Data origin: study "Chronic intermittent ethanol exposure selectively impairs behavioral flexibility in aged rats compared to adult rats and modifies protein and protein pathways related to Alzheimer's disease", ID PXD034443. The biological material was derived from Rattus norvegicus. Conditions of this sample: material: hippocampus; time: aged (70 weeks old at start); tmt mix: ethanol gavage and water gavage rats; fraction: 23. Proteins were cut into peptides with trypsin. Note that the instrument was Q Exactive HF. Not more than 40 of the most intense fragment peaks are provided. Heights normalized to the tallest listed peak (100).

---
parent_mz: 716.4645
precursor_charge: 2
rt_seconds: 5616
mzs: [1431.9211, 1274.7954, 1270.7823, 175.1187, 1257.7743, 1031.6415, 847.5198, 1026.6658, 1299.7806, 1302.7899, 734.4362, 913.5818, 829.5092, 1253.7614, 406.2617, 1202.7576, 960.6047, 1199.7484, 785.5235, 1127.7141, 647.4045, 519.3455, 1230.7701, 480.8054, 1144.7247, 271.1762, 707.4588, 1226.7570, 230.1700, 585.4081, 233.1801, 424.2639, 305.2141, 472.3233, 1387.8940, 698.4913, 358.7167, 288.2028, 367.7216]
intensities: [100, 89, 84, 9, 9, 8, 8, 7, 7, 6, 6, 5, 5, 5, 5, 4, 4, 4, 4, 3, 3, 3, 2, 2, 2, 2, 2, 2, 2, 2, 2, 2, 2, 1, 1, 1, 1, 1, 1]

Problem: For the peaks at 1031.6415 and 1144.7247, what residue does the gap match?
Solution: Observed difference: 113.0832. Matching residue: leucine or isoleucine (L/I). Residue mass: 113.0841.

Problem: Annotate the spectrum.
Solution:
- y1, 175.1187
- y2, 288.2028
- y4, 472.3233
- y5, 585.4081
- y6, 698.4913
- y7, 785.5235
- y8, 913.5818
- y9, 1026.6658
- b1, 406.2617
- b2, 519.3455
- b3, 647.4045
- b4, 734.4362
- b5, 847.5198
- b6, 960.6047
- b7, 1031.6415
- b8, 1144.7247
- y2-NH3, 271.1762
- b5-H2O, 829.5092
- prec-H2O 2+, 707.4588
- prec, 1431.9211
- tag ion, 305.2141

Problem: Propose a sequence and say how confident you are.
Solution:
1. [+304.2071]-TIQSIIAIIR: 99%

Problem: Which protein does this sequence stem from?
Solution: Guanine nucleotide-binding protein G(i) subunit alpha-3 (Gnai3, P08753), residues 77 to 86; the same sequence is also encoded elsewhere (other genes: 1).

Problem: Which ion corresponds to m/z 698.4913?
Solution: The peak at m/z 698.4913 is y6: the last 6 residues (IIAIIR), charge 1+.

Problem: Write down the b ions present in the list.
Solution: b1, b2, b3, b4, b5, b6, b7 and b8.

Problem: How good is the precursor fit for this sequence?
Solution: Calc. m/z 716.4645, error -0.1 ppm.